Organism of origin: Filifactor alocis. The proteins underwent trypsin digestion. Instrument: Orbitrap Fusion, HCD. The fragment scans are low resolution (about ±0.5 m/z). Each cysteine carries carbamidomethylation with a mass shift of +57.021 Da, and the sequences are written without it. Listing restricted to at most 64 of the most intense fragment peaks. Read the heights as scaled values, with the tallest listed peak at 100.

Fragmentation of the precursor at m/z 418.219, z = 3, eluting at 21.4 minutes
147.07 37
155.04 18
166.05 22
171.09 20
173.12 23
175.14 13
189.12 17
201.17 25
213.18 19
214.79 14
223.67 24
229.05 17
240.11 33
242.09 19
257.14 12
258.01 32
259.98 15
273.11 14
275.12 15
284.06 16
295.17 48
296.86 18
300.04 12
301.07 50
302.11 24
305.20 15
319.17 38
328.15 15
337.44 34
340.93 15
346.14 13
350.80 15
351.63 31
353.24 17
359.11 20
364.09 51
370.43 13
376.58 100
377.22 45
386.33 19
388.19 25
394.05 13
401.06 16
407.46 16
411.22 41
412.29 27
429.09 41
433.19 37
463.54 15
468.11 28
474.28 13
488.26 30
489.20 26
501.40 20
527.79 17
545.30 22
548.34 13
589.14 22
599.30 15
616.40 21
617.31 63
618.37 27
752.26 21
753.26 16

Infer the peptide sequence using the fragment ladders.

The precursor m/z of 418.219 at charge 3+ translates to a neutral mass of 1251.635 Da.

y ions, from the C-terminus, starting at water plus a proton (19.018):
y1 147.07: +128.05 = K/Q
y2 275.12: +128.05 = K/Q
y3 388.19: +113.07 = L/I
y4 501.40: +113.21 = L/I
y5 616.40: +115.00 = D
Delta mass, final y ion to intact peptide (MH+): 636.24 = a gap of unknown composition

b-ion ladder, read starting at the N-terminus, from a single proton (1.007):
b2 301.07: +300.06 = maybe H + Y, or N + W; order not shown
b3 429.09: +128.02 = K/Q
b(n) 752.26: +323.17 = maybe C(+57.02) + Y, or H + W; order not shown

Between the cleavages of b 429.09 and y 616.40, by the precursor mass: 208.16 = maybe A + H; order not shown

These singly charged ions give only part of the sequence: (300.06 Da)(K/Q)(208.16 Da)DLL(K/Q)(K/Q). I and L are not distinguished.

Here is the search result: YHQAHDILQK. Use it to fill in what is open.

YH accounts for the 300.06 gap (calc. 300.122).
AH accounts for the 208.16 gap (calc. 208.096).
The whole peptide comes to 1251.636 Da, against 1251.635 measured.

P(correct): 0.99
Peak identities: 147.07 y(1); 257.14 y(2)-18; 273.11 a(2); 275.12 y(2); 301.07 b(2); 319.17 b(5)^2; 364.09 y(9)^3; 376.58 b(6)^2; 377.22 y(6)^2; 388.19 y(3); 401.06 a(3); 429.09 b(3); 433.19 b(7)^2; 501.40 y(4); 616.40 y(5); 752.26 b(6)